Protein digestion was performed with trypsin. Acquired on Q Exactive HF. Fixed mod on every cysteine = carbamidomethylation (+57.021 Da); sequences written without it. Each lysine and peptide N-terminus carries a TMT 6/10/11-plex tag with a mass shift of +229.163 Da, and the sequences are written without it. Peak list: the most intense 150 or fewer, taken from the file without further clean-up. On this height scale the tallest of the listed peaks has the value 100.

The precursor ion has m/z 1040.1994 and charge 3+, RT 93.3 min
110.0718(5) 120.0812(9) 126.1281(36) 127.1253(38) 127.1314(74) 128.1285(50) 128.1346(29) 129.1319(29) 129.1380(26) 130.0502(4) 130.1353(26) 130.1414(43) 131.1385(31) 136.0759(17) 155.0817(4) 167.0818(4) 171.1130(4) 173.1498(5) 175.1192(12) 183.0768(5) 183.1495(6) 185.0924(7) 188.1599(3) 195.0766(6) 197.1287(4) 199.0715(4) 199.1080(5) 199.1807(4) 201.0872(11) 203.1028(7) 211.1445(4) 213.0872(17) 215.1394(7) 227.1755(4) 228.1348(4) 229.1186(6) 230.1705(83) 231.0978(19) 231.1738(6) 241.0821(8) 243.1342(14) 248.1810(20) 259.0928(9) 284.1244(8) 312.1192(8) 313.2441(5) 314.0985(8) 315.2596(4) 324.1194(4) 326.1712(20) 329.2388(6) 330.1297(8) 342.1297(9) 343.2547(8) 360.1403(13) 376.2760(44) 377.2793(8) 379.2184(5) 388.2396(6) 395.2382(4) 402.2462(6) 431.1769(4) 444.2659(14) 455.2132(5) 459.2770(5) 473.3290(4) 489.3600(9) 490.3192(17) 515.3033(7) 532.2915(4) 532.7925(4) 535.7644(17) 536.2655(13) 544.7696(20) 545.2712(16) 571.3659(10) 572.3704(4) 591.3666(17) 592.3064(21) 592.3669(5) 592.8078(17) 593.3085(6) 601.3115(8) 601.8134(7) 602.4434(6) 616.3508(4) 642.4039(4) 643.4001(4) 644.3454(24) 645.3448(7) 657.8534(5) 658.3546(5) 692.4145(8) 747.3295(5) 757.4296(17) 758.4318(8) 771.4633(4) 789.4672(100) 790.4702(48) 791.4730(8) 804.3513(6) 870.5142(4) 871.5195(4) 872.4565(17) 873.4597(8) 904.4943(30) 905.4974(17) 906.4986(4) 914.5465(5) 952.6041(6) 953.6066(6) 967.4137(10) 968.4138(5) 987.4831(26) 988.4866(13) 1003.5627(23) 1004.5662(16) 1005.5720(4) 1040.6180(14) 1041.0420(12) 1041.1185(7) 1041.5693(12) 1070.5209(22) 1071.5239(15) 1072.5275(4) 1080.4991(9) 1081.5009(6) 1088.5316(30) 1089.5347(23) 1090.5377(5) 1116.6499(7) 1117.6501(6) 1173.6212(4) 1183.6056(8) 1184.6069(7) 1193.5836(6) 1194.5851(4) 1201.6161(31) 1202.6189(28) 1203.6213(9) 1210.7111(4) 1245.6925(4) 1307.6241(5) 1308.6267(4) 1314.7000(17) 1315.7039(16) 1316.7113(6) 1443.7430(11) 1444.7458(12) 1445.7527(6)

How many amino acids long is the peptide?
Number of residues: 24.

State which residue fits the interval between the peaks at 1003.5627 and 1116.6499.
Delta = 113.0872; match: leucine or isoleucine (L/I) (residue mass 113.0841).

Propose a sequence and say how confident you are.
VDAELDDTLLETEEAEIVDPTTNK 99%

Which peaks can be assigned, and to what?
789.4672 y5; 230.1705 intact tag; 127.1314 reporter; 128.1285 reporter; 790.4702 y5 M+1; 376.2760 y1; 130.1414 reporter; 127.1253 reporter; 126.1281 reporter; 1201.6161 b9; 131.1385 reporter; 1088.5316 b8; 904.4943 y6; 128.1346 reporter; 129.1319 reporter; 1202.6189 b9 M+1; 129.1380 reporter; 130.1353 reporter; 987.4831 b7; 644.3454 b4; 1003.5627 y7; 1089.5347 b8 M+1; 1070.5209 b8-H2O; 231.0978 ET internal; 490.3192 y2; 872.4565 b6; 213.0872 DP internal; 757.4296 b5; 1314.7000 b10; 591.3666 y3; 905.4974 y6 M+1; 1315.7039 b10 M+1; 1004.5662 y7 M+1; 1071.5239 b8-H2O M+1; 444.2659 b2; 243.1342 EL internal; 360.1403 ETE internal; 988.4866 b7 M+1; 1444.7458 b11 M+1; 201.0872 AE internal; 1443.7430 b11; 259.0928 EE internal; 342.1297 ETE-H2O internal; 1203.6213 b9 M+2; 1183.6056 b9-H2O; 873.4597 b6 M+1; 791.4730 y5 M+2; 312.1192 EEA-H2O internal; 758.4318 b5 M+1; 692.4145 y4; 330.1297 EEA internal; 241.0821 EE-H2O internal; 377.2793 y1 M+1; 515.3033 b3; 203.1028 TT internal; 645.3448 b4 M+1; 185.0924 DP-CO internal; 1184.6069 b9-H2O M+1; 215.1394 TL internal; 1116.6499 y8; 1316.7113 b10 M+2; 229.1186 LD internal; 231.1738 intact tag M+1; 329.2388 b1; 1445.7527 b11 M+2; 1117.6501 y8 M+1; 1090.5377 b8 M+2; 592.3669 y3 M+1; 183.0768 AE-H2O internal; 199.1080 PT internal; 227.1755 LL internal; 906.4986 y6 M+2; 1072.5275 b8-H2O M+2; 171.1130 PT-CO internal; 771.4633 y5-H2O; 197.1287 TL-H2O internal; 431.1769 TEEA internal; 199.1807 LL-CO internal; 1173.6212 a9; 395.2382 y5++; 616.3508 a4; 1005.5720 y7 M+2; 1245.6925 y9

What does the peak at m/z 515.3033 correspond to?
Peak at m/z 515.3033, assigned b3: the first 3 residues (VDA), charge 1+.